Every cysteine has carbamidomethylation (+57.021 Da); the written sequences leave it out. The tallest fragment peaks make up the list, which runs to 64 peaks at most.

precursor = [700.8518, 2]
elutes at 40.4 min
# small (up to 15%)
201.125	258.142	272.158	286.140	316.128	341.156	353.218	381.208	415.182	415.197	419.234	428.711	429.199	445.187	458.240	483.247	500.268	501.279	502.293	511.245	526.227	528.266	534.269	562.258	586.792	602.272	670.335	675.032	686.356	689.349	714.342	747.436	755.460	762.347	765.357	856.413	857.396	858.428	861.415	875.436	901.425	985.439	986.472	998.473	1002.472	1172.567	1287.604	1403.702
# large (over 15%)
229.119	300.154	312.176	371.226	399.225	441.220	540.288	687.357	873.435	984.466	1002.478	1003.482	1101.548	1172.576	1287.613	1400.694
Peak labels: 201.13 a2 | 229.12 b2 | 272.16 a3 | 286.14 int DAV | 300.15 b3 | 312.18 y2 | 316.13 int EW | 371.23 a4 | 381.21 b4-18 | 399.23 b4 | 415.18 int DAVE | 415.20 int VEW | 428.71 y6-17^2 | 441.22 y3 | 500.27 a5 | 528.27 b5 | 540.29 y4 | 586.79 y9^2 | 670.34 y5-17 | 687.36 y5 | 714.34 b6 | 856.41 y6-17 | 861.42 b7 | 873.44 y6 | 984.47 y7-18 | 985.44 y7-17 | 1002.48 y7 | 1101.55 y8 | 1172.58 y9 | 1287.61 y10 | 1400.69 p
Best match: LDAVEWFVEHR [very strong, 99%]
Modifications: none | Error: +0.4 ppm | Bonds covered: 9 of 10 | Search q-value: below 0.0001 | Taxon: Caulobacter vibrioides | Measured neutral mass: 1399.689 Da

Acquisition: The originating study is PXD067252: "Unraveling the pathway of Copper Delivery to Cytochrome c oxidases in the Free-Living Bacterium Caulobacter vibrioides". Species of origin: Caulobacter vibrioides NA1000. Proteins were digested with trypsin. Acquisition instrument: timsTOF Pro.